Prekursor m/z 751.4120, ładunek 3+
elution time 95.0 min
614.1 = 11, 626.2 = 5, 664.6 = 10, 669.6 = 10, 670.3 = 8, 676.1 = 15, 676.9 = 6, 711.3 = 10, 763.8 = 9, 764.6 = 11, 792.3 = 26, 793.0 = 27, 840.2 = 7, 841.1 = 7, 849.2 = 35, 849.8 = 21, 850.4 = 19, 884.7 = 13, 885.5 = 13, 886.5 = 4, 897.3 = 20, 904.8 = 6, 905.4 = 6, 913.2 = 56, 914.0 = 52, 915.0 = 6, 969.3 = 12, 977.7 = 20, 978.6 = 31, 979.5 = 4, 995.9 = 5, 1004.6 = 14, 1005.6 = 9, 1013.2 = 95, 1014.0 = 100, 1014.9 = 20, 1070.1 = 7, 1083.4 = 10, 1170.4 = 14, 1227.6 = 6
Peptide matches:
1. IIAEGANGPTTPEADK[+4.0251]IFLER[+6.0201] 0.99
Calculated monoisotopic mass: 2251.2093 Da
Precursor error: +2.1 ppm
Cleavages seen: 9 of 20
Measured neutral mass: 2251.214 Da
Residues whose order the peaks leave open: A3-E4, P9-T11, P12-E13, A14-R21
Fragment matches:
mz,ion
1227.6,y(10)
763.8,y(13)++
792.3,y(14)++
849.2,y(15)++
885.5,y(16)++
913.2,y(17)++
1013.2,y(19)++
676.1,y(19)+++
1070.1,y(20)++
626.2,b(13)++
1004.6,y(19)-H2O++

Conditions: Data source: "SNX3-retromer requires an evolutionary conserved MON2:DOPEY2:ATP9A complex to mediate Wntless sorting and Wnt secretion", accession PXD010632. Organism of origin: Homo sapiens. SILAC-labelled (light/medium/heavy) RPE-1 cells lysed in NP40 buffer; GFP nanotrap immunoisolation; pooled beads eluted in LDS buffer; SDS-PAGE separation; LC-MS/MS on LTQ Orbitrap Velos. Conditions of this sample: strain: RPE-1; material: cell lysate; extract: GFP nanotrap immunoprecipitation; silac channels: GFP (light), GFP-SNX3 (medium), GFP-SNX12 (heavy). Peptides were produced with trypsin as the protease. Instrument = LTQ Orbitrap Velos; fragmentation = CID. Fragments were measured at unit resolution, so match them within 0.5 m/z.